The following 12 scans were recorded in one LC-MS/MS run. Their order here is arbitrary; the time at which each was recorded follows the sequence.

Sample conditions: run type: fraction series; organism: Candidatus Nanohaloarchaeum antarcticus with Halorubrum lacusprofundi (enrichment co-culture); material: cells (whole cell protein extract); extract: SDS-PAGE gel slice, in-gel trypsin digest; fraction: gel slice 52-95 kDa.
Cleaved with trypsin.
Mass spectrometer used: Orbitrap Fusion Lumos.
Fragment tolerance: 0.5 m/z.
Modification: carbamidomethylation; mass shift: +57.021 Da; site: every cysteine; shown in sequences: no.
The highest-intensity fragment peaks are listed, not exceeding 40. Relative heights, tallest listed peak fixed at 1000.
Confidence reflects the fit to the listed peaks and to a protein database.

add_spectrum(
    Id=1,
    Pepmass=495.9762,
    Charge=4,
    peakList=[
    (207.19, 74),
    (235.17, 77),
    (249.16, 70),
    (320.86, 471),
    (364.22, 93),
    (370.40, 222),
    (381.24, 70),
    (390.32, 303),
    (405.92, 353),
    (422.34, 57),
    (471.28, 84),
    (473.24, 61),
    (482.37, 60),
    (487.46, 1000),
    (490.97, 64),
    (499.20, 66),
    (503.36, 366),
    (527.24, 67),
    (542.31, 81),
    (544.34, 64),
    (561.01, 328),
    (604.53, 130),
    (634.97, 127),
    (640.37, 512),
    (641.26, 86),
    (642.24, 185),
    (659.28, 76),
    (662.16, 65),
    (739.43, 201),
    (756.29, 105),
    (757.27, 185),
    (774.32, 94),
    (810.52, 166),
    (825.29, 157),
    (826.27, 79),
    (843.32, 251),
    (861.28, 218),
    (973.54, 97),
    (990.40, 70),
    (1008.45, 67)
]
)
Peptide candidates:
1. QHDYDDSFYAVHISAGR (confidence 99%)
Assigned peaks:
487.46 → y9++
640.37 → y6+
320.86 → y6++
503.36 → y5+
405.92 → y8++
561.01 → y10++
390.32 → y4+
843.32 → b7-H2O+
370.40 → y7++
861.28 → b7+
739.43 → y7+
757.27 → b6-NH3+
642.24 → b5-NH3+
810.52 → y8+
604.53 → y11++
756.29 → b6-H2O+
973.54 → y9+
774.32 → b6+
364.22 → b3-NH3+
659.28 → b5+
990.40 → b8-H2O+
249.16 → b2-NH3+
381.24 → b3+
1008.45 → b8+
527.24 → b4-NH3+
544.34 → b4+
Recorded at 29.6 min

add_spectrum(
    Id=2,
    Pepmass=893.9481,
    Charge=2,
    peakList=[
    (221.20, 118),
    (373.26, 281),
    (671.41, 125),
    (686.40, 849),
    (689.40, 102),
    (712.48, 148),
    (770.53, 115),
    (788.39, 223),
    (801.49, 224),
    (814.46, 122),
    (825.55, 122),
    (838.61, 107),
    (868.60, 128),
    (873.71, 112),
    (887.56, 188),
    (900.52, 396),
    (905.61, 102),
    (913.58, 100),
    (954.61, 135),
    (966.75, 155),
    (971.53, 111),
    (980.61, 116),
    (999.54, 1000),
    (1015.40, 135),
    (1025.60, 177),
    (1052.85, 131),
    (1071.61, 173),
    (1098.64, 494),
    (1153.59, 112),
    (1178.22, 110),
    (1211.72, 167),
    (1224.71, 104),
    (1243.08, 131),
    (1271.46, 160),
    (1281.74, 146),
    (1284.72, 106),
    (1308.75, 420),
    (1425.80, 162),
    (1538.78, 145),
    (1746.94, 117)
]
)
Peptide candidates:
1. TFDDPLVVVDPTDPTR (confidence 99%)
Assigned peaks:
999.54 → y9+
686.40 → y6+
1098.64 → y10+
1308.75 → y12+
900.52 → y8+
373.26 → y3+
801.49 → y7+
788.39 → b7+
887.56 → b8+
1211.72 → y11+
712.48 → y13++
1281.74 → b12-H2O+
1538.78 → y14+
671.41 → b6-H2O+
221.20 → a2+
689.40 → b6+
Recorded at 36.7 min

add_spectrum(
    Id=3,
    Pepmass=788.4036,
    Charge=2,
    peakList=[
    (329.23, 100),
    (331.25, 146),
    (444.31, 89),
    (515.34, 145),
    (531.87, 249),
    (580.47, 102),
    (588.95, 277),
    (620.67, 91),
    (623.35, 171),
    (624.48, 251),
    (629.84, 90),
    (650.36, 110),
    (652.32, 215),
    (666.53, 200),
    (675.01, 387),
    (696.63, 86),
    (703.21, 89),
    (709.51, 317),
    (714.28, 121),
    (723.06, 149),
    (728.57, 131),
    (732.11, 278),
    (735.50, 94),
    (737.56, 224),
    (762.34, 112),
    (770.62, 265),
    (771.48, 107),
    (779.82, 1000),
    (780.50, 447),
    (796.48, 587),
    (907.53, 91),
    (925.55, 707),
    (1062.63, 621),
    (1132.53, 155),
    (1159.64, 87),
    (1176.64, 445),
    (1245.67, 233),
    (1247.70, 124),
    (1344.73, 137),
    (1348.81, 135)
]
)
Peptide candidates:
1. LNTANHESGHAIVGR (confidence 99%)
Assigned peaks:
779.82 → precursor-H2O++
925.55 → y9+
1062.63 → y10+
796.48 → y8+
780.50 → b7+
1176.64 → y11+
675.01 → y13++
709.51 → y7+
732.11 → y14++
588.95 → y11++
624.48 → y12++
531.87 → y10++
1245.67 → b12+
652.32 → y6+
623.35 → a6+
1132.53 → b11+
723.06 → y14-H2O++
331.25 → y3+
515.34 → y5+
1344.73 → b13+
1348.81 → y13+
1247.70 → y12+
762.34 → b7-H2O+
329.23 → b3+
907.53 → y9-H2O+ or b9-NH3+
444.31 → y4+
1159.64 → y11-NH3+
Recorded at 21.2 min

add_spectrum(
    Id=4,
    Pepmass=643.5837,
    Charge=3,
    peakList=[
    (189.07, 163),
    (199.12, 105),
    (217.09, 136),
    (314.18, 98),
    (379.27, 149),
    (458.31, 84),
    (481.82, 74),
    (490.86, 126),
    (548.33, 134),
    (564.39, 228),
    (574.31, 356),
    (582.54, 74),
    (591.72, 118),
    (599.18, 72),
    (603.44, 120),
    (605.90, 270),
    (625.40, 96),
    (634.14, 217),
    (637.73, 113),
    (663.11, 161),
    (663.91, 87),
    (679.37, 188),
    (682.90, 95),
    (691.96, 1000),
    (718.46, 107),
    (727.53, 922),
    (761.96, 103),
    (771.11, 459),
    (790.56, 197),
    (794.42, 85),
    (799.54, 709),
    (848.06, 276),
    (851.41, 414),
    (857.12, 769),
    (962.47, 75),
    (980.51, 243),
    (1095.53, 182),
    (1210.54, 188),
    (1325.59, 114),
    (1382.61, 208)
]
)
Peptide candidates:
1. DTDGSAGDDDEGDDGKGFR (confidence 99%)
Assigned peaks:
691.96 → y13++
727.53 → y14++
857.12 → y17++
799.54 → y16++
771.11 → y15++
851.41 → y8+
848.06 → y17-H2O++
605.90 → y11++
980.51 → y9+
564.39 → y5+
1382.61 → y13+
790.56 → y16-H2O++
1210.54 → y11+
679.37 → y6+
1095.53 → y10+
189.07 → a2+
379.27 → y3+
217.09 → b2+
548.33 → y10++
490.86 → y9++
1325.59 → y12+
637.73 → precursor-H2O+++
718.46 → y14-H2O++
199.12 → b2-H2O+
761.96 → y15-H2O++
314.18 → b3-H2O+
682.90 → y13-H2O++
794.42 → y7+
962.47 → y9-H2O+
481.82 → y9-H2O++
Recorded at 21.9 min

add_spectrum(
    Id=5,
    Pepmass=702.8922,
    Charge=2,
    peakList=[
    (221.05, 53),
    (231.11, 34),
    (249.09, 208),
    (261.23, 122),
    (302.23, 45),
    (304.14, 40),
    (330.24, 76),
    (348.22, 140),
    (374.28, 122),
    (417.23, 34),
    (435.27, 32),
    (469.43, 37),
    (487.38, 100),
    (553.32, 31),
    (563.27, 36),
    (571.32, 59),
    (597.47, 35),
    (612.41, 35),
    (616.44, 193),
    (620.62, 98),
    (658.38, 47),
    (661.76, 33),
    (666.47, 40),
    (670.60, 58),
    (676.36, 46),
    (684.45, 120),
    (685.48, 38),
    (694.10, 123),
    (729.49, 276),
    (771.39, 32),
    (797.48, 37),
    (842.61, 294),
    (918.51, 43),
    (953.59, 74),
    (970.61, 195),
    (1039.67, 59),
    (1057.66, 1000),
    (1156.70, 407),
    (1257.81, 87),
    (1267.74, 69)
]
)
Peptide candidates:
1. M[+15.9949]TVSQIIELIGGK (confidence 99%)
Assigned peaks:
1057.66 → y10+
1156.70 → y11+
842.61 → y8+
729.49 → y7+
249.09 → b2+
970.61 → y9+
616.44 → y6+
348.22 → b3+
694.10 → precursor-H2O++
261.23 → y3+
374.28 → y4+
487.38 → y5+
620.62 → y12-H2O++
1257.81 → y12+
330.24 → b3-H2O+
953.59 → y9-NH3+
1039.67 → y10-H2O+
221.05 → a2+
658.38 → b6-H2O+
676.36 → b6+
918.51 → b8+
469.43 → y5-H2O+
563.27 → b5+
417.23 → b4-H2O+
231.11 → b2-H2O+
435.27 → b4+
771.39 → b7-H2O+
Recorded at 39.5 min

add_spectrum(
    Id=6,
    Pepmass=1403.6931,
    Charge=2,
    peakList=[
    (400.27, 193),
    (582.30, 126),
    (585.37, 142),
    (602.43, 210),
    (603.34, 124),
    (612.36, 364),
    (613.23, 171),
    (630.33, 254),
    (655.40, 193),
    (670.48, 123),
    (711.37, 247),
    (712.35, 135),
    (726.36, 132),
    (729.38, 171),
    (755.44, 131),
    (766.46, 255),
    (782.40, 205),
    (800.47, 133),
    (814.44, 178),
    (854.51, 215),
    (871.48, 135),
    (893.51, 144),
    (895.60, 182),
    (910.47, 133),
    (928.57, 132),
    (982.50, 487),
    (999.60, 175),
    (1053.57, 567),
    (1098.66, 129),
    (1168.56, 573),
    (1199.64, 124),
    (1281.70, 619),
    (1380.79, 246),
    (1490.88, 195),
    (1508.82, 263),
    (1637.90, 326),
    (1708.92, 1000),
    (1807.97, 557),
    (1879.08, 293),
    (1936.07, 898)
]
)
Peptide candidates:
1. ETVNWVAAGAVAEQVLDASEYDVEIK (confidence 99%)
Assigned peaks:
1708.92 → y15+
1936.07 → y18+
1281.70 → y11+
1168.56 → y10+
1053.57 → y9+
1807.97 → y16+
982.50 → y8+
612.36 → b5-H2O+
1637.90 → y14+
1879.08 → y17+
1508.82 → y13+
766.46 → y6+
630.33 → b5+
711.37 → b6-H2O+
1380.79 → y12+
854.51 → b8-NH3+
602.43 → a5+
782.40 → b7-H2O+
1490.88 → y13-H2O+
895.60 → y7+
999.60 → b10+
729.38 → b6+
613.23 → b5-H2O+ M+1
585.37 → y5-H2O+
871.48 → b8+
800.47 → b7+
910.47 → b9-H2O+
928.57 → b9+
1098.66 → b11+
Recorded at 44.7 min

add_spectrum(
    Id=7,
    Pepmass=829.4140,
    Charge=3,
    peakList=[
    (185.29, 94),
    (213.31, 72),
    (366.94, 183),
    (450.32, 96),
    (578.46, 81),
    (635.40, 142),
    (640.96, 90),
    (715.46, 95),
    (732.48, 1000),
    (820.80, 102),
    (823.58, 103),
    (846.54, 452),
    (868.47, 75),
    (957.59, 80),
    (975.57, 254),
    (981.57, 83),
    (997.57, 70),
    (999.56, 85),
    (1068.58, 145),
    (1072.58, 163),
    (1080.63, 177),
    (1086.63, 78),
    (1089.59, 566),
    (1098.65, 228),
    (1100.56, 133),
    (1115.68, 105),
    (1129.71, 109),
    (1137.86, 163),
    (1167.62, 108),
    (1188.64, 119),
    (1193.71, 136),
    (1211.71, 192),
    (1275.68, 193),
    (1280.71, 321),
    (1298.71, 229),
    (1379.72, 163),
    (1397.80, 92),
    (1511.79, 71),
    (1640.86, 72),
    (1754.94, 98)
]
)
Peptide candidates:
1. VLSELGSHSSTLSVNENPGQFQR (confidence 99%)
Assigned peaks:
732.48 → y6+
1089.59 → y9+
846.54 → y7+
1280.71 → b13-H2O+
975.57 → y8+
1298.71 → b13+
1098.65 → b11+
1275.68 → y11+
1211.71 → b12+
366.94 → y6++
1080.63 → b11-H2O+
1072.58 → y9-NH3+
1137.86 → y21++
1379.72 → b14-H2O+
635.40 → y5+
1193.71 → b12-H2O+
1188.64 → y10+
820.80 → b16++
1754.94 → b17+
450.32 → y3+
715.46 → y6-NH3+
185.29 → a2+
1397.80 → b14+
640.96 → b13-H2O++
578.46 → y4+
957.59 → y8-H2O+
1640.86 → b16+
213.31 → b2+
1511.79 → b15+
997.57 → b10+
Recorded at 29.8 min

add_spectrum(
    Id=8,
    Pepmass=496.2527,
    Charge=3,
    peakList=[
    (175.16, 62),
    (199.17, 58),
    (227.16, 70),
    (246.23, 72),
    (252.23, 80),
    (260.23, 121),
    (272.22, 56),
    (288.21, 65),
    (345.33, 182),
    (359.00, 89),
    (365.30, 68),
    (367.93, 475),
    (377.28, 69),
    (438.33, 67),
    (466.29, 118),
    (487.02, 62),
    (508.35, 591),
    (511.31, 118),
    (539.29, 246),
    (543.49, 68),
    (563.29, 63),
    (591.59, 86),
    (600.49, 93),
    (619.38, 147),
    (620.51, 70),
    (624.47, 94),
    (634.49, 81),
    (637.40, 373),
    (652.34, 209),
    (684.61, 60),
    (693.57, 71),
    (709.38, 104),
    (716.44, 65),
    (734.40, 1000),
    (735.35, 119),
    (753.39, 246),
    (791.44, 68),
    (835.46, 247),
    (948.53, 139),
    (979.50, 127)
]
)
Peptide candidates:
1. TWNHITPEYVAR (confidence 99%)
Assigned peaks:
734.40 → y6+
508.35 → y4+
367.93 → y6++
637.40 → y5+
835.46 → y7+
539.29 → b4+
753.39 → b6+
652.34 → b5+
345.33 → y3+
619.38 → y5-H2O+
948.53 → y8+
979.50 → b8+
260.23 → a2+
735.35 → y6+ M+1
511.31 → a4+
600.49 → y10++
591.59 → y10-H2O++
246.23 → y2+
693.57 → y11++
620.51 → y5-H2O+ M+1
377.28 → b6++
543.49 → y9++
288.21 → b2+
716.44 → y6-H2O+
175.16 → y1+
Recorded at 28.5 min

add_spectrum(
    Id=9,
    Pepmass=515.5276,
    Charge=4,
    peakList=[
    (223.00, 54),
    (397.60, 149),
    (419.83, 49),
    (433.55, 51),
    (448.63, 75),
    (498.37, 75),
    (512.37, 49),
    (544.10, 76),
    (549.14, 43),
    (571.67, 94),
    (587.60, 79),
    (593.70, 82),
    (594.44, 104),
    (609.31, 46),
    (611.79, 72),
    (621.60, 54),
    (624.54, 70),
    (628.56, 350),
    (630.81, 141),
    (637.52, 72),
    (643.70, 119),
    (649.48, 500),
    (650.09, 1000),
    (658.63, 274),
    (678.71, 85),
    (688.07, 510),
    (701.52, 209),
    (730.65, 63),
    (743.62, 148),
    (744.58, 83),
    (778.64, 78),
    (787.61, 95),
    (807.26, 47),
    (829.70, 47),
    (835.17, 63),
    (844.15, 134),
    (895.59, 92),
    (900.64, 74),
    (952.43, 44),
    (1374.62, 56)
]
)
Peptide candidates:
1. LGEM[+15.9949]EKDVFVGHGASLLLK (confidence 99%)
Assigned peaks:
649.48 → y18+++
701.52 → y7+
743.62 → b14++
630.81 → y17+++
844.15 → b16++
643.70 → y18-H2O+++ or y18-NH3+++
787.61 → b15++
571.67 → y11++
895.59 → y9+
678.71 → y13++
587.60 → y16+++
448.63 → y9++
900.64 → b17++
419.83 → y8++
807.26 → y15++
Recorded at 32.4 min

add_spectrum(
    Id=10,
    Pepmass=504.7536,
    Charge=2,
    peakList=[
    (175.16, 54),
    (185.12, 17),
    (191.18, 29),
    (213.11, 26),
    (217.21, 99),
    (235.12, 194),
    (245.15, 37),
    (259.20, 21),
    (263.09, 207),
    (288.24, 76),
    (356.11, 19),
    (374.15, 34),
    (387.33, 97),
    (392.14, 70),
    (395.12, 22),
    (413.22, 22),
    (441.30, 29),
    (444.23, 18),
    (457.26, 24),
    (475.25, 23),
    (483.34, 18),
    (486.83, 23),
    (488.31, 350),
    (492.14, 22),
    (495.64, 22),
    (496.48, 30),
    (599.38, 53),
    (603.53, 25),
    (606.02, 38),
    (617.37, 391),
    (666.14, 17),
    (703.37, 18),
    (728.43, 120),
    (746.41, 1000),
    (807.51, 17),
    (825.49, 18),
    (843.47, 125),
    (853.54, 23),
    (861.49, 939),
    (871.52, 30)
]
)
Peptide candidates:
1. FDEETVIR (confidence 99%)
Assigned peaks:
746.41 → y6+
861.49 → y7+
617.37 → y5+
488.31 → y4+
263.09 → b2+
235.12 → a2+
843.47 → y7-H2O+
728.43 → y6-H2O+
387.33 → y3+
288.24 → y2+
392.14 → b3+
175.16 → y1+
599.38 → y5-H2O+
245.15 → b2-H2O+
374.15 → b3-H2O+
703.37 → b6-H2O+
Recorded at 27.9 min

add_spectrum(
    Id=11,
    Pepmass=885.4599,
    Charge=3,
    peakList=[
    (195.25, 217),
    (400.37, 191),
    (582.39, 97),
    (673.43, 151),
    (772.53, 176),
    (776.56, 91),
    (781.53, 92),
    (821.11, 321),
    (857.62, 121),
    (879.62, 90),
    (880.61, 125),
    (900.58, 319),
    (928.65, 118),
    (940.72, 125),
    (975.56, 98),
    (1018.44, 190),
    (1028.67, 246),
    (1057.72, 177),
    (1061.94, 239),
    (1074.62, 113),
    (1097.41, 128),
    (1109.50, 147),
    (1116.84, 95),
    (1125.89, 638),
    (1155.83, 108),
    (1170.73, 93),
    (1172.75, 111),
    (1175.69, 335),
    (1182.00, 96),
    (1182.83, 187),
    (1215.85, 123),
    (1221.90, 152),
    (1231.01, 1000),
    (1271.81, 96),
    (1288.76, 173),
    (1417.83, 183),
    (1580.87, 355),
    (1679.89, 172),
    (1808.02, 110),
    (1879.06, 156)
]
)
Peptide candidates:
1. GHPLGASGVAQVYEIFKQVTGDAGPR (confidence 99%)
Assigned peaks:
1231.01 → y24++
1125.89 → y22++
1580.87 → y14+
1175.69 → y11+
821.11 → y24+++
900.58 → y9+
1028.67 → y10+
1061.94 → y20++ or b21-H2O++
195.25 → b2+
400.37 → y4+
1018.44 → y19++
1417.83 → y13+
1057.72 → b12-NH3+
772.53 → y8+
1288.76 → y12+
1679.89 → y15+
1879.06 → y17+
1221.90 → y24-H2O++
673.43 → y7+
1097.41 → y21++
1074.62 → b12+
1808.02 → y16+
975.56 → b11+
1271.81 → y12-NH3+
1182.00 → y23++
1116.84 → y22-H2O++
776.56 → b9+
879.62 → precursor-H2O+++
Recorded at 40.4 min

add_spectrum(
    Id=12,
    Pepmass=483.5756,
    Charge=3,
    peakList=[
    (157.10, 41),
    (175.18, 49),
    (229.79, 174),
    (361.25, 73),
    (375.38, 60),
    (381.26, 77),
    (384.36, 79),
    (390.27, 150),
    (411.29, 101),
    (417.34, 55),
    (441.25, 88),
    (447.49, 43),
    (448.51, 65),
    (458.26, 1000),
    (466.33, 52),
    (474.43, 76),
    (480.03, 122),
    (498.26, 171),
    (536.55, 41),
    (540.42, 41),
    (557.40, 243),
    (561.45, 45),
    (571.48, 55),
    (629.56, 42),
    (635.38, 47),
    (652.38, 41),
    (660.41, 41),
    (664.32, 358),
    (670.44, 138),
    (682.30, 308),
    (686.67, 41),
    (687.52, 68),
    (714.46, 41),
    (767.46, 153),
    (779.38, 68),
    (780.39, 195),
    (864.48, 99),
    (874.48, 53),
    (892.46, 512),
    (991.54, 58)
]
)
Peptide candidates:
1. DSHASPSPLVPGER (confidence 99%)
Assigned peaks:
458.26 → y4+
892.46 → b9+
664.32 → b7-H2O+
682.30 → b7+
557.40 → y5+
229.79 → y4++
498.26 → b5+
767.46 → y7+
390.27 → b8++
670.44 → y6+
411.29 → b4+
864.48 → a9+
441.25 → y4-NH3+
384.36 → y7++
381.26 → b8-H2O++
361.25 → y3+
779.38 → b8+
375.38 → y7-H2O++
991.54 → b10+
874.48 → b9-H2O+
175.18 → y1+
157.10 → y1-H2O+
652.38 → y6-H2O+
Recorded at 26.0 min